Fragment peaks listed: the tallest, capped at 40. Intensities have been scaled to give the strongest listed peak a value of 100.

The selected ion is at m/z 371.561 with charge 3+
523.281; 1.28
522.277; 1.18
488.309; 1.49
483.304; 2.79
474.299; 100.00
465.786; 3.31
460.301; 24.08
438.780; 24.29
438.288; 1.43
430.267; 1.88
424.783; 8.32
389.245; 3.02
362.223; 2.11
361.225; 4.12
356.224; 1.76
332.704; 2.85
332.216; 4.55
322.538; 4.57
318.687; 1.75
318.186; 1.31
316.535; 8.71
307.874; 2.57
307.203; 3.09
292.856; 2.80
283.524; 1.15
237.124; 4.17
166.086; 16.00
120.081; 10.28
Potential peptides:
1. HRLTRLVAF - near certain
Modified residues: none; Theoretical neutral mass: 1111.6614 Da; Backbone bonds with an ion: 5 of 8; Precursor neutral mass: 1111.661 Da; Residues the ladder does not order: R2-R5
Matched peaks:
523.281; 1.28 = unassigned
522.277; 1.18 = unassigned
488.309; 1.49 = y8(2+)
483.304; 2.79 = unassigned
474.299; 100.00 = b8(2+)
465.786; 3.31 = b8-17(2+)
460.301; 24.08 = unassigned
438.780; 24.29 = b7(2+)
438.288; 1.43 = unassigned
430.267; 1.88 = b7-17(2+)
424.783; 8.32 = unassigned
389.245; 3.02 = b6(2+)
362.223; 2.11 = unassigned
361.225; 4.12 = unassigned
356.224; 1.76 = unassigned
332.704; 2.85 = b5(2+)
332.216; 4.55 = unassigned
322.538; 4.57 = unassigned
318.687; 1.75 = unassigned
318.186; 1.31 = unassigned
316.535; 8.71 = unassigned
307.874; 2.57 = unassigned
307.203; 3.09 = unassigned
292.856; 2.80 = unassigned
283.524; 1.15 = unassigned
237.124; 4.17 = y2
166.086; 16.00 = y1
120.081; 10.28 = Imm-F

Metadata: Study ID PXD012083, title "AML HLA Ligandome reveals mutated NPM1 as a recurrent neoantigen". Material from Homo sapiens was analysed. Digestion enzyme: none used. Fragmentation mode: CID.